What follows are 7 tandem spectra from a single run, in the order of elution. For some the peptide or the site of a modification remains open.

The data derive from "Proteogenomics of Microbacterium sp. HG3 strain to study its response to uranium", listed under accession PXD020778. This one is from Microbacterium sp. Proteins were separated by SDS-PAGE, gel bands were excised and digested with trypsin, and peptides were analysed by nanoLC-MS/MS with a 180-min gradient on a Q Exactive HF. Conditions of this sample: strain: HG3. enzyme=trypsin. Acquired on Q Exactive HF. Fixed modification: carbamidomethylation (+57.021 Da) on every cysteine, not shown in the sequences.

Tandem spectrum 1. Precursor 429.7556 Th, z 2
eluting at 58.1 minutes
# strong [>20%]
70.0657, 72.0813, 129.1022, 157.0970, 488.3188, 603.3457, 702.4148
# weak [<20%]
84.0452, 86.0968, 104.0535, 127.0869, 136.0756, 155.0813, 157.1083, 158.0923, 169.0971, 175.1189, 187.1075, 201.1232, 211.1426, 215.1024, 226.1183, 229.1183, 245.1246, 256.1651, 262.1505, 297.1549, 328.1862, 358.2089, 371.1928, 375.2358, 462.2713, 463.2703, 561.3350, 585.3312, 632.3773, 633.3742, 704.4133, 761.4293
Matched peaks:
175.1189 y1+ +R
262.1505 y2+ +S
375.2358 y3+ +L
488.3188 y4+ +L
603.3457 y5+ +D
702.4148 y6+ +V
157.0970 b2+ +GV
256.1651 b3+ +V
371.1928 b4+ +D
157.1083 y1-H2O+
158.0923 y1-NH3+
245.1246 y2-NH3+
358.2089 y3-NH3+
585.3312 y5-H2O+
129.1022 a2+
187.1075 int VD-CO
201.1232 int LS
215.1024 int VD
229.1183 int DL
328.1862 int VDL
72.0813 V immonium
86.0968 L/I immonium
Match: GVVDLLSR 0.99
Formula: C37H67N11O12
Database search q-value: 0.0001

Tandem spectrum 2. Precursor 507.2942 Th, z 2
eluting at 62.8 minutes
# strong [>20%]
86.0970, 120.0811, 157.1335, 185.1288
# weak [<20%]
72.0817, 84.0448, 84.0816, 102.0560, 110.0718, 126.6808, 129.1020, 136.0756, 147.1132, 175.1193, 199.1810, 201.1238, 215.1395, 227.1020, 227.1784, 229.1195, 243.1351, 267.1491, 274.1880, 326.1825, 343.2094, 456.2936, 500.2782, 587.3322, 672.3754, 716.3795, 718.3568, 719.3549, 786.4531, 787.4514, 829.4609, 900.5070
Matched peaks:
175.1193 y1+ +R
343.2094 y3+ +PA
456.2936 y4+ +L
587.3322 y5+ +M
716.3795 y6+ +E
829.4609 y7+ +L
900.5070 y8+ +A
185.1288 b2+ +LA
326.1825 y3-NH3+
157.1335 a2+
215.1395 int LE-CO
243.1351 int LE
84.0448 E-H2O immonium
86.0970 L/I immonium
102.0560 E immonium
Match: LALEMLPAR 0.99
Formula: C45H80N12O12S
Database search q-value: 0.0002

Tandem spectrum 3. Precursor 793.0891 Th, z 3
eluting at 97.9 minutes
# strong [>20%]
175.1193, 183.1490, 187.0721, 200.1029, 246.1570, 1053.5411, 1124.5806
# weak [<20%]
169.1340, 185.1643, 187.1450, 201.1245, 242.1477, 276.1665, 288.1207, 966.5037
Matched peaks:
175.1193 y1+ +R
246.1570 y2+ +A
966.5037 y9+
1053.5411 y10+ +S
1124.5806 y11+ +A
200.1029 b3+ +AAG
187.0721 int GE
242.1477 int LQ
288.1207 int GET
Match: AAGETLIENLQLASHLANIGDAR 0.90
Formula: C101H169N31O35
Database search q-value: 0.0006

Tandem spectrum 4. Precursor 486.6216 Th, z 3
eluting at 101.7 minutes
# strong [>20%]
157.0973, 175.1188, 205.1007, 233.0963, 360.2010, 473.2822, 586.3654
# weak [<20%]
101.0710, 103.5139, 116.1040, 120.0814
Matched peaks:
175.1188 y1+ +R
360.2010 y3+ +GQ
473.2822 y4+ +L
586.3654 y5+ +L
233.0963 b2+ +TM
205.1007 a2+
101.0710 Q immonium
Match: TMVVTGLGLLLGQR 0.90
Formula: C64H116N18O18S
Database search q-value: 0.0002

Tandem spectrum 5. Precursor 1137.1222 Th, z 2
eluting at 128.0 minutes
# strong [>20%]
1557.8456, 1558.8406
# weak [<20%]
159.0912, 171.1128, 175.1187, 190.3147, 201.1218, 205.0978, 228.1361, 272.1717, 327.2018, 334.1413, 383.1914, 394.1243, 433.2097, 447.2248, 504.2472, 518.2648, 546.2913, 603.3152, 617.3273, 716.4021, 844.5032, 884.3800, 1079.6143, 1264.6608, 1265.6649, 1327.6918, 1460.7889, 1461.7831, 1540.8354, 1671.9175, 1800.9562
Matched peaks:
175.1187 y1+ +R
272.1717 y2+ +P
844.5032 y8+
1264.6608 y12+
1460.7889 y14+ +PV
1557.8456 y15+ +P
171.1128 b2+ +AV
327.2018 b4+ +VG
603.3152 b6+ +FE
716.4021 b7+ +L
334.1413 int GFE
383.1914 int PVGE
433.2097 int VGFE
447.2248 int GFEL
1461.7831 y14+ iso1
1558.8406 y15+ iso1
Match: AVVGFELPPVGEYAAGLAFLPR 0.90
Formula: C109H165N25O28
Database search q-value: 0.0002

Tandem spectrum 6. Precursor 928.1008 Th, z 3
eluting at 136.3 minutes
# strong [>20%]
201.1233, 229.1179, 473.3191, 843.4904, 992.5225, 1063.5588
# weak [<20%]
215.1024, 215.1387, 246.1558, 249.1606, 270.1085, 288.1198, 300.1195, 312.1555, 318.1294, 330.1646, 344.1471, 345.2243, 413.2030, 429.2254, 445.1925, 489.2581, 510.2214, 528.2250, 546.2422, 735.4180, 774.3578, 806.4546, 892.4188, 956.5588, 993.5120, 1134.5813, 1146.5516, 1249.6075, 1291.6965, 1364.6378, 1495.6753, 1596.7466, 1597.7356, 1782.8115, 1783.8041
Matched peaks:
246.1558 y2+ +AR
345.2243 y3+ +V
473.3191 y4+ +K
735.4180 y6+ +FD
806.4546 y7+ +A
992.5225 y9+ +GE
1063.5588 y10+ +A
1134.5813 y11+ +A
1249.6075 y12+ +D
1364.6378 y13+ +D
1495.6753 y14+ +M
1596.7466 y15+ +T
1782.8115 y17+ +GE
229.1179 b2+ +DL
330.1646 b3+ +T
546.2422 b5+ +TD
774.3578 b7+ +VE
312.1555 b3-H2O+
413.2030 b4-H2O+
528.2250 b5-H2O+
201.1233 a2+
215.1024 int DV
215.1387 int LT
270.1085 int GET-H2O
288.1198 int GET
300.1195 int TTD-H2O
318.1294 int TTD
344.1471 int DVE
445.1925 int TDVE
1783.8041 y17+ iso1
Match: DLTTDVELLGETMDDAAGEAFDKVAR 0.90
Formula: C117H188N30O46S
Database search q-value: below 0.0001

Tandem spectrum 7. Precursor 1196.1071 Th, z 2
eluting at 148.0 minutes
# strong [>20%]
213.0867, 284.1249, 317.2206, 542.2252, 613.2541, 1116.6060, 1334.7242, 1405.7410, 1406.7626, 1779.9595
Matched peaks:
317.2206 y3+ +GIK
1116.6060 y11+
1334.7242 y13+ +FA
1405.7410 y14+ +A
284.1249 b3+ +APD
613.2541 b7+
213.0867 int PD
Match: APDASGNPYLAFAAQLMAGLDGIK 0.45 or APDASGNPYLAFAAQLMAGIDGIK 0.45
I/L variants: identical fragment masses.